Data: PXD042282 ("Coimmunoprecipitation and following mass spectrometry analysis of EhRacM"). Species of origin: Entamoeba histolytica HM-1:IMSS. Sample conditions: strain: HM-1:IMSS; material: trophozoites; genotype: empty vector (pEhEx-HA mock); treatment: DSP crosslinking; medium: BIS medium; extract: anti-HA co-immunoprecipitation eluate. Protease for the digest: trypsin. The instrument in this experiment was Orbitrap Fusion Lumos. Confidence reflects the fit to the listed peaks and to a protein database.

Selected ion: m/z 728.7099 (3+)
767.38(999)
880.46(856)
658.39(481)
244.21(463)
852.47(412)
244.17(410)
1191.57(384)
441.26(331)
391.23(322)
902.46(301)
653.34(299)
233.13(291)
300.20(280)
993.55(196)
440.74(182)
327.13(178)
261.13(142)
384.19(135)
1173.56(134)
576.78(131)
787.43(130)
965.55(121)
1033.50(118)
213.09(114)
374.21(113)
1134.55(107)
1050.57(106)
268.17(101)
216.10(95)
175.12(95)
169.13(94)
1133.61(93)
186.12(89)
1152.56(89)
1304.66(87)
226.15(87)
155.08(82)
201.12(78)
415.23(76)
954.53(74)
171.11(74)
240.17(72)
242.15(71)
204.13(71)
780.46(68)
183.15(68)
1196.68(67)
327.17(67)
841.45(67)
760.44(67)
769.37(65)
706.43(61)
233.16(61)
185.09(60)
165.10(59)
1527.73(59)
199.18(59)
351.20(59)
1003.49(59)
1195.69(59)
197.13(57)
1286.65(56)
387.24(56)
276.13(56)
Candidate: RGINPDNIIGTMDEPGIFPK
P(correct): 99%
Modified residues: none
Chemical formula: C96H154N26O30S
Intensity explained: 69%
Bonds covered: 12 of 19
Order not shown by the fragments: R1-N4, P5-D6, P15-I17, P19-K20
Assignments:
155.08 internal PG
171.11 internal GI
185.09 internal PD-CO
213.09 internal PD
226.15 y2-H2O
244.17 y2
268.17 internal PGI
327.13 internal NPD
327.17 b6++
374.21 y3-NH3
384.19 b7++
391.23 y3
415.23 internal PGIF
440.74 b8++
441.26 b4
653.34 b6
658.39 y6
767.38 b7
787.43 y7
852.47 a8
880.46 b8
902.46 y8
965.55 a9
993.55 b9
1033.50 y9
1050.57 b10
1133.61 b11-H2O
1134.55 y10
1173.56 y11-H2O
1191.57 y11
1286.65 y12-H2O
1304.66 y12